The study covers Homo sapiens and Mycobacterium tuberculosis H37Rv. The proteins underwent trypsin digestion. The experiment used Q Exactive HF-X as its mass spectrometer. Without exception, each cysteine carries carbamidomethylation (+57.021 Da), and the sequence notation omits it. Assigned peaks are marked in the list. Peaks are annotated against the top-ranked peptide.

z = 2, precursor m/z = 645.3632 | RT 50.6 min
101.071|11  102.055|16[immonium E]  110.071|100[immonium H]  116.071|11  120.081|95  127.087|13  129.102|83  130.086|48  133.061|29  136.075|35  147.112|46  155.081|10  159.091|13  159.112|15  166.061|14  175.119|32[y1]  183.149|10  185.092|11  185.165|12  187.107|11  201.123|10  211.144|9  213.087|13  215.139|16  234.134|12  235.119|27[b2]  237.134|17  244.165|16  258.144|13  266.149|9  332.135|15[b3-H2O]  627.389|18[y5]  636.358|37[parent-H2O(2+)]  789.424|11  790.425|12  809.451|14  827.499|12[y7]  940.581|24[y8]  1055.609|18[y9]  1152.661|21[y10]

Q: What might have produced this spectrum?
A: HPDLSIPELLR
Estimated confidence: 99%

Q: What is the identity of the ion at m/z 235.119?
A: The peak at m/z 235.119 belongs to b2, i.e. the first 2 residues (HP), charge 1+.

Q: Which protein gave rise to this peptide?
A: Afamin (AFM, P43652, Homo sapiens), residues 362 to 372.

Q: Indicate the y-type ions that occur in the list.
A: y1, y5, y7, y8, y9 and y10.